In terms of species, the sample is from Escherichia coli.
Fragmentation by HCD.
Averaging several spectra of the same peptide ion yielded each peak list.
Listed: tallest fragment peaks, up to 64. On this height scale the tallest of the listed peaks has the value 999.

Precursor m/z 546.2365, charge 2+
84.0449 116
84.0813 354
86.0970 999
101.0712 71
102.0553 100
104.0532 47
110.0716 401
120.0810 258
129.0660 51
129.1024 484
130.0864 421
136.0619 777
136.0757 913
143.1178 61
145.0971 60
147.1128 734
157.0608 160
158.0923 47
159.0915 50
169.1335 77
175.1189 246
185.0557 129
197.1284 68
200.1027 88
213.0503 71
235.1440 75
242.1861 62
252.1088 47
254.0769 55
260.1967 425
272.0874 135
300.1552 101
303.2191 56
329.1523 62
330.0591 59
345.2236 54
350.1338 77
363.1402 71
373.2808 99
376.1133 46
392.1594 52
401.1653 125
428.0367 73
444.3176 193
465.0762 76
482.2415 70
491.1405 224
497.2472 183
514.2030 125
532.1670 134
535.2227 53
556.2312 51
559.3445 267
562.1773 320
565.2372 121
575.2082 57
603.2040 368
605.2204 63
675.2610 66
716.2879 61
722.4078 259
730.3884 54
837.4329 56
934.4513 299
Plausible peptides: {"SS[Phospho]DYDAIIK": "55%", "S[Phospho]SDYDAIIK": "45%"}
The doubt is over which residue is modified.
Source protein: Bifunctional purine biosynthesis protein PurH (purH, P15639)
Taxon: Escherichia coli
Interpreted peaks, assuming the first: Imm-K-NH3 = 84.0813, Imm-L/I = 86.0970, y1-H2O = 129.1024, y1-NH3 = 130.0864, Imm-Y = 136.0757, y1 = 147.1128, b2-H3PO4 = 157.0608, y2-H2O = 242.1861, y2 = 260.1967, b3-H3PO4 = 272.0874, internal-DAI = 300.1552, internal-YDA = 350.1338, y3 = 373.2808, y4 = 444.3176, precursor-H3PO4(2+) = 497.2472, y5 = 559.3445, y6 = 722.4078, y7 = 837.4329